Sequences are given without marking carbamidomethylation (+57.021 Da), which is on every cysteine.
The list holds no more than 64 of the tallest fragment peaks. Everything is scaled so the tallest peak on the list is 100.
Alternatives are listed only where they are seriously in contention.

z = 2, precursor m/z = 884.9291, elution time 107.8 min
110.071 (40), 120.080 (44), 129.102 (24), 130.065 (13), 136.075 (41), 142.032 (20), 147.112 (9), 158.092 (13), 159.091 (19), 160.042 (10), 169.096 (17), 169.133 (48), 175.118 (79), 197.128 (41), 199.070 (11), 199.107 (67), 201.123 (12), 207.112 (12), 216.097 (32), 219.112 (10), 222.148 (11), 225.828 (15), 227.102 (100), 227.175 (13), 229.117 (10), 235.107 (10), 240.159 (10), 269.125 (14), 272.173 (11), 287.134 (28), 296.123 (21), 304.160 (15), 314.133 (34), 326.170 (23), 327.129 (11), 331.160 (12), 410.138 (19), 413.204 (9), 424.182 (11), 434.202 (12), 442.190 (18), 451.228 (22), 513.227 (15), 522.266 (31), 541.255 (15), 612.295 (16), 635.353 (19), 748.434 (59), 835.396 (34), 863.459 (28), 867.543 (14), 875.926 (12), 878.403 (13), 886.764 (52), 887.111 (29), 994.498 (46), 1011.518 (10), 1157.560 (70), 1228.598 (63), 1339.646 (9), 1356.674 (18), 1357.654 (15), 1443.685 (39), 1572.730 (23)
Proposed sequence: VPESQAYMDLLAFER - firm
Formula: C79H121N19O25S; Theoretical neutral mass: 1767.8502 Da; Explained intensity: 74%; Backbone bonds with an ion: 14 of 14; Specificity: one end was not made by the enzyme; Order not shown by the fragments: none
Peak assignments:
110.071 40 unassigned
120.080 44 Imm-F
129.102 24 unassigned
130.065 13 unassigned
136.075 41 Imm-Y
142.032 20 unassigned
147.112 9 unassigned
158.092 13 y1-17
159.091 19 unassigned
160.042 10 unassigned
169.096 17 unassigned
169.133 48 a2
175.118 79 y1
197.128 41 b2
199.070 11 unassigned
199.107 67 int PE-28
201.123 12 int DL-28
207.112 12 int AY-28
216.097 32 int SQ
219.112 10 int AF
222.148 11 unassigned
225.828 15 unassigned
227.102 100 int PE
227.175 13 int LL
229.117 10 int DL
235.107 10 int AY
240.159 10 unassigned
269.125 14 unassigned
272.173 11 unassigned
287.134 28 y2-17
296.123 21 int PES-18
304.160 15 y2
314.133 34 int PES
326.170 23 b3
327.129 11 unassigned
331.160 12 unassigned
410.138 19 int YMD
413.204 9 b4
424.182 11 unassigned
434.202 12 y3-17
442.190 18 int PESQ
451.228 22 y3
513.227 15 int PESQA
522.266 31 y4
541.255 15 b5
612.295 16 b6
635.353 19 y5
748.434 59 y6
835.396 34 y14^2
863.459 28 y7
867.543 14 unassigned
875.926 12 precursor-18^2
878.403 13 unassigned
886.764 52 unassigned
887.111 29 unassigned
994.498 46 y8
1011.518 10 unassigned
1157.560 70 y9
1228.598 63 y10
1339.646 9 unassigned
1356.674 18 unassigned
1357.654 15 unassigned
1443.685 39 y12
1572.730 23 y13

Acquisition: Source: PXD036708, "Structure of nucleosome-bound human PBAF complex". This one is from Homo sapiens. Experimental condition: strain: Expi293F; material: purified recombinant PBAF complex bound to acetylated nucleosome; treatment: DSS cross-linking with ADP-BeF3. Digestion of the proteins employed trypsin. Tandem mass spectra were obtained on Q Exactive by means of HCD fragmentation.